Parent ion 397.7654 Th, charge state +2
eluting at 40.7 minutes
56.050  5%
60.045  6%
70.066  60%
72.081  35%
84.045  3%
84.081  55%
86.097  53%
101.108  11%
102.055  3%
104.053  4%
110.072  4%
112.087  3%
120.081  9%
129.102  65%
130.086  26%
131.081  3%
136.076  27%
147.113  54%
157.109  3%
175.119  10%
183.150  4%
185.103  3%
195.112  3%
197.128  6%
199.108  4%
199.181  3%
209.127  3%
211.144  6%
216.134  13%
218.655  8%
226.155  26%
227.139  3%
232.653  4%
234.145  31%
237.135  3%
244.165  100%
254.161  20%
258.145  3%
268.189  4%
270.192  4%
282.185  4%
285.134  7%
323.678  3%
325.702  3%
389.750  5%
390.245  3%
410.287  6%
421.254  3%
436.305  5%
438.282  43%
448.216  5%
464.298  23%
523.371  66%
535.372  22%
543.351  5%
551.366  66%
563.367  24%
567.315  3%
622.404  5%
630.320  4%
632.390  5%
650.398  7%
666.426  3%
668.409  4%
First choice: RLPAIPK (prob. 95%)
PTMs: none | Calculated mass: 793.5174 Da | Precursor mass error: -1.5 ppm | Cleavages seen: 4 of 6 | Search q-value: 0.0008 | From protein: Transcriptional regulator, MerR family (PBR_1702, D8DV86) | Precursor neutral mass: 793.516 Da | Stretches of unproven order: R1-L2, P3-A4
Annotation: 244.165 = y2 | 551.366 = b5 | 523.371 = a5 | 129.102 = y1-H2O | 70.066 = imm P | 84.081 = imm K-NH3 | 147.113 = y1 | 86.097 = imm L/I | 438.282 = b4 | 226.155 = y2-H2O | 130.086 = y1-NH3 | 101.108 = imm K | 410.287 = a4 | 211.144 = int(LP) | 270.192 = b2 | 183.150 = int(LP-CO) | 421.254 = b4-NH3 | 227.139 = y2-NH3 | 112.087 = imm R-NH3

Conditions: The sample under study is from Segatella baroniae B14. Conditions of this sample: strain: B14; material: cells; medium: M2-B. The digestion used trypsin. The peptide ions were fragmented by HCD; the mass spectrometer was Q Exactive HF.